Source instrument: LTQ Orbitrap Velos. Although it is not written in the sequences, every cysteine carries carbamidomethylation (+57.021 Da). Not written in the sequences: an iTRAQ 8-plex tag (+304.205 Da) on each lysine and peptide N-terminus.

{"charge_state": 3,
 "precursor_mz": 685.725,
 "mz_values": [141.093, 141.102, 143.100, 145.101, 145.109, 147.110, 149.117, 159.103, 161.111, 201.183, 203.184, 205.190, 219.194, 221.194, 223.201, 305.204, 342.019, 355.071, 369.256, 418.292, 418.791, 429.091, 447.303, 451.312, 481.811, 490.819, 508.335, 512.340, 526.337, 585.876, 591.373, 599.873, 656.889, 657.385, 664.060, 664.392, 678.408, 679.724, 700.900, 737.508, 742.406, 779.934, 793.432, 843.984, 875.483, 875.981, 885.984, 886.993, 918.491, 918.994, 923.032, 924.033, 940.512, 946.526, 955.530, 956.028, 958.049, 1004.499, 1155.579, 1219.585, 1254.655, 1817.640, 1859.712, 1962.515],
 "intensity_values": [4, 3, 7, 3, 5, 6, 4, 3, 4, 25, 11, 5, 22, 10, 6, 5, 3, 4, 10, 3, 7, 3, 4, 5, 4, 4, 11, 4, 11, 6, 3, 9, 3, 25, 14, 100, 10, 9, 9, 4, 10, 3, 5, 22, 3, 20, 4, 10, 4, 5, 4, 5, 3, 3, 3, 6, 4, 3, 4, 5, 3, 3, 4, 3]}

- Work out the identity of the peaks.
  369.256 -> b(1)^2+, 418.791 -> b(2)^2+, 447.303 -> b(3)^2+, 451.312 -> y(1), 481.811 -> b(4)-18^2+, 490.819 -> b(4)^2+, 508.335 -> y(2), 526.337 -> b(5)^2+, 591.373 -> y(3)-64, 599.873 -> b(6)^2+, 657.385 -> b(7)^2+, 664.392 -> precursor-64^3+, 678.408 -> y(4)-64, 679.724 -> precursor-18^3+, 700.900 -> b(8)^2+, 737.508 -> b(1), 742.406 -> y(4), 793.432 -> y(5)-64, 940.512 -> y(6)-64, 1004.499 -> y(6), 1155.579 -> y(9)-64, 1219.585 -> y(9), 1254.655 -> y(10)-64

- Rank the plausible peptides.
  KVGSAFDSM(+15.99)GK, probability 99%

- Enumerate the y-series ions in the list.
  y1, y2, y4, y6 and y9.

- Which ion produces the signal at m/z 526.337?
  m/z 526.337, ion b(5)^2+, the first 5 residues (KVGSA), charge 2+.

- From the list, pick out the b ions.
  b1, b2, b3, b4, b5, b6, b7 and b8.